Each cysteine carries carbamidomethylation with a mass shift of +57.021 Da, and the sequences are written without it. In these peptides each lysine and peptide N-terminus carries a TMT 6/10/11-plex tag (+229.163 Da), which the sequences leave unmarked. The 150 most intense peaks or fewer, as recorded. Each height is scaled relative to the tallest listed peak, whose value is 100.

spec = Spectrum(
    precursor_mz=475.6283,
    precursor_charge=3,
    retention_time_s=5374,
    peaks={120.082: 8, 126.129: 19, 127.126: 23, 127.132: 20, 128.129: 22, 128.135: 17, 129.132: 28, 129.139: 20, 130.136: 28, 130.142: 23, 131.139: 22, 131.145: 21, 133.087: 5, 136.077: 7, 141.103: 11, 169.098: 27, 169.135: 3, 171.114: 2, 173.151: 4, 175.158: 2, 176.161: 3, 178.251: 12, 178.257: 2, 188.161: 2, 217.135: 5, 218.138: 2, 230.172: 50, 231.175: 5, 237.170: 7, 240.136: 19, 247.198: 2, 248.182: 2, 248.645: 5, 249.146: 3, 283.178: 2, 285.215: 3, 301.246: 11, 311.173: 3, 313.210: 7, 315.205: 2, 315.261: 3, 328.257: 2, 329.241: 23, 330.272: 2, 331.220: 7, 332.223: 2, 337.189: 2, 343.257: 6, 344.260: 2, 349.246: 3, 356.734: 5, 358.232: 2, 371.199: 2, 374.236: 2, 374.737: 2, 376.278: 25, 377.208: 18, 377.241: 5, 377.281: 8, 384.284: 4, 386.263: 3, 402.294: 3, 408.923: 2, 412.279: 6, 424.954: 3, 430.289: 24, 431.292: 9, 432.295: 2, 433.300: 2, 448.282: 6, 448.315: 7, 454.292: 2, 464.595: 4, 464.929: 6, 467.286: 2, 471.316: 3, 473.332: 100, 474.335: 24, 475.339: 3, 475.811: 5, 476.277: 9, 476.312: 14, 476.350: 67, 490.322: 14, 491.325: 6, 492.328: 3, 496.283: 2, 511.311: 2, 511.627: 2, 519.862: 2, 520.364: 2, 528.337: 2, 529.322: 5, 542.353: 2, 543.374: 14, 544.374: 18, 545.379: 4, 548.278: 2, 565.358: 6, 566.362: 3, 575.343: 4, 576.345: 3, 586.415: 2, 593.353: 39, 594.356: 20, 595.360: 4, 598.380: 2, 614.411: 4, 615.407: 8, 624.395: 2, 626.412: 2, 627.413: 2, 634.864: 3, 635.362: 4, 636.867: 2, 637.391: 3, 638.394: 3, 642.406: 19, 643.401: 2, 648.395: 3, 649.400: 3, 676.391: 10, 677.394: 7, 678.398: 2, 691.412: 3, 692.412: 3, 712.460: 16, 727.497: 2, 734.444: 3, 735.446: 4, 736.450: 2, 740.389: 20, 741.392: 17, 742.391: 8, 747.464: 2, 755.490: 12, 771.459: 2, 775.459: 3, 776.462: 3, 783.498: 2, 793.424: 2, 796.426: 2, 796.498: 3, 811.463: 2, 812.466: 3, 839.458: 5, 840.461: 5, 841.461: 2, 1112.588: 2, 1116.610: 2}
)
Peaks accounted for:
ion	m/z
y1 +K	376.278
y2 +P	473.332
y2++	237.170
y3 +L	586.415
b1 +I	343.257
b2 +S	430.289
b3 +Y	593.353
b4 +M[+15.9949]	740.389
b5 +V	839.458
b2-H2O	412.279
b3-H2O	575.343
b4-CH4SO	676.391
b5-CH4SO	775.459
a1	315.261
a2	402.294
a3	565.358
a5	811.463
parent-CH4SO+++	454.292
Y immonium	136.077
whole tag	230.172
reporter ion	126.129
reporter ion	127.126
reporter ion	127.132
reporter ion	128.129
reporter ion	128.135
reporter ion	129.132
reporter ion	129.139
reporter ion	130.136
reporter ion	130.142
reporter ion	131.139
reporter ion	131.145
whole tag M+1	231.175
b1 M+1	344.260
y1 M+1	377.281
b2 M+1	431.292
b2 M+2	432.295
y2 M+1	474.335
y2 M+2	475.339
a3 M+1	566.362
b3-H2O M+1	576.345
b3 M+1	594.356
b3 M+2	595.360
b4-CH4SO M+1	677.394
b4-CH4SO M+2	678.398
b4 M+1	741.392
b4 M+2	742.391
b5-CH4SO M+1	776.462
b5 M+1	840.461
b5 M+2	841.461
Top hit: ISYM[+15.9949]VLPK
Reliability: confident, 99%
Alternatives: none found
Modified residues: oxidation on M4; Molecular formula: C61[13C]8H115N11[15N]2O16S; Calculated monoisotopic mass: 1423.8515 Da; Share of listed intensity explained: 55%; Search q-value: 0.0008; Organism: Desulfitobacterium hafniense; Observed mass: 1423.863 Da; Residues the ladder does not order: none

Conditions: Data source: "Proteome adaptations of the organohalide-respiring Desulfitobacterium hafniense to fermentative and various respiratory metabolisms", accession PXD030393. Sample: Desulfitobacterium hafniense DCB-2. Conditions of this sample: strain: DCB-2; material: cells; extract: OFF-Gel peptide fraction; fraction: 12. The digest was prepared with trypsin. How were the spectra acquired? On Orbitrap Fusion Lumos, using HCD.